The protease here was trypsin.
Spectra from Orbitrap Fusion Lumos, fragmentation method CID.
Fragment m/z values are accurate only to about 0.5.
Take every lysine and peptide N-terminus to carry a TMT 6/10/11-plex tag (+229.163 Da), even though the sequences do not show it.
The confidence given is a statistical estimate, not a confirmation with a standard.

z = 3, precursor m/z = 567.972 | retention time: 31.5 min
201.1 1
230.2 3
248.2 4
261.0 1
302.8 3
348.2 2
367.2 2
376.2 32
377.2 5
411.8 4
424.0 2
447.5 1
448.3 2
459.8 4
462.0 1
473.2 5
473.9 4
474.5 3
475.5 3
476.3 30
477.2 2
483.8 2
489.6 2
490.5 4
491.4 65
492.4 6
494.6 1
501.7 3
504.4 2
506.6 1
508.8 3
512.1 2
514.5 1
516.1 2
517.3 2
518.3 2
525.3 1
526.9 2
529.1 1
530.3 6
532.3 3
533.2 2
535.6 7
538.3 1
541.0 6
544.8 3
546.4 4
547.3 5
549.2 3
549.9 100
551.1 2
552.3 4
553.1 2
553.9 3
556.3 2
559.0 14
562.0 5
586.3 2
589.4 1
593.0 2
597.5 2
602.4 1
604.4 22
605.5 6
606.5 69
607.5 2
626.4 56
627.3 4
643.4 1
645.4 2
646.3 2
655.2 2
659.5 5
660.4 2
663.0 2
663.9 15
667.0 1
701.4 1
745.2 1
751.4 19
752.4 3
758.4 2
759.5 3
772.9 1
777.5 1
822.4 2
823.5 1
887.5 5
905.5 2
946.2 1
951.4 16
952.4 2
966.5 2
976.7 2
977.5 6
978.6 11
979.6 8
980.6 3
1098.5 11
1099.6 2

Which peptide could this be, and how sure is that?
1. M[+15.9949]GIGM[+15.9949]AEFLDK [almost certain, 99%]

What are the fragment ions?
  376.2 y1
  491.4 y2
  604.4 y3
  751.4 y4
  547.3 b3
  822.4 b6
  411.8 b6²⁺
  606.5 b9²⁺
  476.3 b7²⁺ or y6²⁺
  549.9 y7²⁺ or b8²⁺
  951.4 b7 or y6
  1098.5 b8 or y7
  492.4 y2 iso1
  605.5 y3 iso1
  752.4 y4 iso1
  823.5 b6 iso1

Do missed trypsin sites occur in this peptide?
No missed cleavages.

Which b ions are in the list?
b3, b6 and b9.

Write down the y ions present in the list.
y1, y2, y3 and y4.